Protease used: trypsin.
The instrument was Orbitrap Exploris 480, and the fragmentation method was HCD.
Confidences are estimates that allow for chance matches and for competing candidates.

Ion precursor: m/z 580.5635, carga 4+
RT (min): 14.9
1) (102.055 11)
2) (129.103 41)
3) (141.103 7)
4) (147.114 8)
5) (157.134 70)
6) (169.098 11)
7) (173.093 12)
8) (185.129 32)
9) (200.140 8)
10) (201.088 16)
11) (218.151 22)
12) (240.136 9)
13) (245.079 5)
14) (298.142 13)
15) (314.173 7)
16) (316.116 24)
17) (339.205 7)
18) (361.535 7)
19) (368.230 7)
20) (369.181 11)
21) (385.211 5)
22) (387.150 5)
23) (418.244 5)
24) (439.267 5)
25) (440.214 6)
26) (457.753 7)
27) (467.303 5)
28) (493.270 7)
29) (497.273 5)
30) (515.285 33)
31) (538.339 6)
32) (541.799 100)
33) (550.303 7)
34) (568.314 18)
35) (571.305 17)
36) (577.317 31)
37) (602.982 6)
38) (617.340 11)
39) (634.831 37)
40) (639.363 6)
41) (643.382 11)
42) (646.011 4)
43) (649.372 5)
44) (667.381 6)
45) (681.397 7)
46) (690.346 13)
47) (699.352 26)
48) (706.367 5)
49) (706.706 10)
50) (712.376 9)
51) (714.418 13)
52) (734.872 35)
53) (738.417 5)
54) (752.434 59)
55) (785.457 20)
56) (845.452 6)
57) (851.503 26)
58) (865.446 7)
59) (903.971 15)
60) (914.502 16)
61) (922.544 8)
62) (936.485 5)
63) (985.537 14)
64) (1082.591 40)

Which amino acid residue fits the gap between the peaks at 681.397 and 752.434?
Difference 71.037, in line with alanine (A) (residue mass 71.037).

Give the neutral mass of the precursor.
The calculation (m/z − 1.00728) × 4 returns 2318.225 Da.

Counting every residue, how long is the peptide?
24 residues long.

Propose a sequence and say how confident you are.
  ALEAKPAAVAEDAPAEAAKPAEAK (99%)

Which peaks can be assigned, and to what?
147.114 → y1
218.151 → y2
515.285 → y5
643.382 → y6
714.418 → y7
785.457 → y8
914.502 → y9
457.753 → y9^2+
985.537 → y10
493.270 → y10^2+
1082.591 → y11
541.799 → y11^2+
361.535 → y11^3+
577.317 → y12^2+
634.831 → y13^2+
699.352 → y14^2+
734.872 → y15^2+
903.971 → y19^2+
602.982 → y19^3+
712.376 → y22^3+
185.129 → b2
314.173 → b3
385.211 → b4
681.397 → b7
752.434 → b8
851.503 → b9
922.544 → b10
129.103 → y1-H2O
200.140 → y2-H2O
497.273 → y5-H2O
568.314 → y12-H2O^2+
690.346 → y14-H2O^2+
157.134 → a2
141.103 → int. PA-CO
169.098 → int. PA
173.093 → int. EA-CO
201.088 → int. EA
240.136 → int. PAA
245.079 → int. ED
298.142 → int. PAE
316.116 → int. AED
339.205 → int. PAAV
368.230 → int. AKPA
369.181 → int. APAE
387.150 → int. AEDA
440.214 → int. PAEAA
102.055 → immonium E

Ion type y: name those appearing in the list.
y1, y2, y5, y6, y7, y8, y9, y10, y11, y12, y13, y14, y15, y19 and y22.